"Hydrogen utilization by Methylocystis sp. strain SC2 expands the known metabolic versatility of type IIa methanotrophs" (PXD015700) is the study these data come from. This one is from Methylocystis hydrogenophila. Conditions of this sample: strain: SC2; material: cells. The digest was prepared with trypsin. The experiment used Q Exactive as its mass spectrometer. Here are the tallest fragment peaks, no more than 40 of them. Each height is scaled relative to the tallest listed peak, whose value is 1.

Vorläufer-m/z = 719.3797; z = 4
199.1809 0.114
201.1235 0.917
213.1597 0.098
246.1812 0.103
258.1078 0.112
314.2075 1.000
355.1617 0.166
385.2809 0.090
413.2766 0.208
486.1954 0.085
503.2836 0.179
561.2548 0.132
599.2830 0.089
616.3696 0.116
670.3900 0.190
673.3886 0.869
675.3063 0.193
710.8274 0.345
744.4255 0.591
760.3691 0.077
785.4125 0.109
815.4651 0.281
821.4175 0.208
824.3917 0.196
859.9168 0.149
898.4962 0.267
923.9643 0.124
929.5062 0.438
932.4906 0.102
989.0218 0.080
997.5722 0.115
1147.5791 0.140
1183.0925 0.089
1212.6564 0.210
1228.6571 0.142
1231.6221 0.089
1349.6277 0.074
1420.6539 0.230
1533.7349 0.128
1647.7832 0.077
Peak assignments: 246.1812: y2 +VK | 503.2836: y4 +QE | 616.3696: y5 +I | 673.3886: y6 +G | 744.4255: y7 +A | 815.4651: y8 +A | 929.5062: y9 +N | 1228.6571: y12 +DAI | 932.4906: y17^2+ | 989.0218: y18^2+ +I | 1147.5791: y21^2+ +GEM | 1183.0925: y22^2+ +A | 1231.6221: y23^2+ +P | 821.4175: y23^3+ | 201.1235: b2 +TV | 314.2075: b3 +I | 413.2766: b4 +V | 923.9643: y17-NH3^2+ | 385.2809: a4 | 213.1597: internal VI | 258.1078: internal QE | 355.1617: internal PAGE | 599.2830: internal PAGEMI
Proposed sequence: TVIVPAGEMIQEQHIDAINAAGIQEVK
P(correct): 99%
Modified residues: none; Calculated mass: 2873.4957 Da; Matched intensity: 70%; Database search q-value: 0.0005